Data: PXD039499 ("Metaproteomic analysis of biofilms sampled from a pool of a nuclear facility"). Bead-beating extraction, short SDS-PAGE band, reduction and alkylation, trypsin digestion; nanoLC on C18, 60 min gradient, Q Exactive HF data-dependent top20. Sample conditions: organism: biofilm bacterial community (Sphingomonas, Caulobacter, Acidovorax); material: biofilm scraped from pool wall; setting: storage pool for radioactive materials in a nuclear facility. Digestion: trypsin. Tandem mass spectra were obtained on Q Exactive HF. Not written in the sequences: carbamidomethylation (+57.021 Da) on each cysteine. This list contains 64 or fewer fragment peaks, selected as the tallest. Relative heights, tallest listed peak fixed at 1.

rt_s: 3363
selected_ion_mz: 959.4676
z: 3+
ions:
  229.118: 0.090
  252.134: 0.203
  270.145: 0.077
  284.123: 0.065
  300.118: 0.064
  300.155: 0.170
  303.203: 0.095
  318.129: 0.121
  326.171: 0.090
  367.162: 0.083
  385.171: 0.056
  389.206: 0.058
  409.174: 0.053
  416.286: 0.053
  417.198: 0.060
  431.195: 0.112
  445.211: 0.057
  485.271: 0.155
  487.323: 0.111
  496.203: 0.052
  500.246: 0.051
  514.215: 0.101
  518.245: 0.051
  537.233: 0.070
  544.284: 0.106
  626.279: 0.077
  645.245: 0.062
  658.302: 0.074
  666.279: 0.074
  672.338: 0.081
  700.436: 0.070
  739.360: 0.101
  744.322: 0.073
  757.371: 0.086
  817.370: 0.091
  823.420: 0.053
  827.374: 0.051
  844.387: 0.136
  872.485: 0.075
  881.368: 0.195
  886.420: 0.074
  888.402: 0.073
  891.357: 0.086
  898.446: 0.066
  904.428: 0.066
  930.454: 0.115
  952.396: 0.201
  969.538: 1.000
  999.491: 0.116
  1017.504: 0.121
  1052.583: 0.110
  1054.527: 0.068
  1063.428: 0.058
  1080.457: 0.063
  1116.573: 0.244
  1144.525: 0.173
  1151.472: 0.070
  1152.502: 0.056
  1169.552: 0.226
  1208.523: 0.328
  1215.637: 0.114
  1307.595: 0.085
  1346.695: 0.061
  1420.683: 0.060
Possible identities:
  TTDVTGTVELPEGTEMVM[Oxidation]PGDNVALGVK 99%
Theoretical neutral mass: 2875.3831 Da
Mass error: -0.7 ppm
Matched intensity: 47%
Backbone bonds with an ion: 14 of 27
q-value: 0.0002
Precursor neutral mass: 2875.381 Da
Matched peaks:
- 303.203: y3 +GVK
- 416.286: y4 +L
- 487.323: y5 +A
- 700.436: y7 +NV
- 872.485: y9 +GD
- 969.538: y10 +P
- 485.271: y10(2+)
- 1116.573: y11 +M[Oxidation]
- 1215.637: y12 +V
- 1346.695: y13 +M
- 930.454: y18(2+)
- 318.129: b3 +TTD
- 417.198: b4 +V
- 518.245: b5 +T
- 904.428: b9
- 1017.504: b10 +L
- 898.446: y18-CH4SO(2+)
- 300.118: b3-H2O
- 658.302: b7-H2O
- 757.371: b8-H2O
- 886.420: b9-H2O
- 999.491: b10-H2O
- 389.206: a4
- 229.118: int(VE)
- 284.123: int(PEG)
- 385.171: int(PEGT)
- 514.215: int(PEGTE)